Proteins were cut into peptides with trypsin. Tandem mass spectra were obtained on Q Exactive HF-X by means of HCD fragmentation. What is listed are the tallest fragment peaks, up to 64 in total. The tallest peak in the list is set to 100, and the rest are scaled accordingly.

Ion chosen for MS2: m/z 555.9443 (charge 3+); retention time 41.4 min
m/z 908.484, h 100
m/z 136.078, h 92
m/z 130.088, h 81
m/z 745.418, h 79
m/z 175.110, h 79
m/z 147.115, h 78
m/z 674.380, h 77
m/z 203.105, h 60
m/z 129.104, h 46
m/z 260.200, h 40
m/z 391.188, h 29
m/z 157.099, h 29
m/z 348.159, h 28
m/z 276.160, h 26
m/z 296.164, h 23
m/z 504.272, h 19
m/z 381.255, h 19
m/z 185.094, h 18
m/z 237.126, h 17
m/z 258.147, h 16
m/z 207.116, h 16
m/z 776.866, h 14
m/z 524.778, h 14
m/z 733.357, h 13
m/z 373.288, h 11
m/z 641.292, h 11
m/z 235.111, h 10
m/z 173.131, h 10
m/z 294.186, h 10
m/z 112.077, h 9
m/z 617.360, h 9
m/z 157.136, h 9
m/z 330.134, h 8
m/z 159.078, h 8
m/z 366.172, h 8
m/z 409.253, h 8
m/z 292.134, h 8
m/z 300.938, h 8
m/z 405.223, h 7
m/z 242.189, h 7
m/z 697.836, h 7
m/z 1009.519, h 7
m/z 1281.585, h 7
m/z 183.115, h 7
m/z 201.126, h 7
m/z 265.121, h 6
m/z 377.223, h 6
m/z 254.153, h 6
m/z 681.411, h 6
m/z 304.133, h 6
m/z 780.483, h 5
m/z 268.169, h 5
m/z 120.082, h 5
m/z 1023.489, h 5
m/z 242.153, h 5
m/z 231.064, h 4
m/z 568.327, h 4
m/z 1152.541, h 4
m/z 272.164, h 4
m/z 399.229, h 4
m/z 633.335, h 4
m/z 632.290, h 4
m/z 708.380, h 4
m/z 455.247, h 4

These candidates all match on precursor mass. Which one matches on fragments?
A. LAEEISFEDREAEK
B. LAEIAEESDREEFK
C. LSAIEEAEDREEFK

Answer: C, LSAIEEAEDREEFK. Number of matched b and y ions: 4 for A, 4 for B and 10 for C.

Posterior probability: 0.99
Ion assignments: 130.088 [y1-17]; 147.115 [y1]; 129.104 [y1-18]; 776.866 [y13(2+)]; 733.357 [y12(2+)]; 641.292 [y10(2+)]; 173.131 [a2]; 294.186 [y2]; 330.134 [internal EEA]; 405.223 [y3-18]; 697.836 [y11(2+)]; 1281.585 [y10]; 183.115 [b2-18]; 201.126 [b2]; 254.153 [b3-18]; 120.082 [imm. F]; 1023.489 [y8]; 1152.541 [y9]; 272.164 [b3]; 632.290 [y10-18(2+)]; 708.380 [y5]
Apparently also in the isolation window: TTYAGLIDEK, charge 2, m/z 555.79; its peaks: 203.105 [b2]; 276.160 [y2]; 366.172 [b3]; 391.188 [y3]; 504.272 [y4]; 617.360 [y5]; 674.380 [y6]; 745.418 [y7]; 908.484 [y8]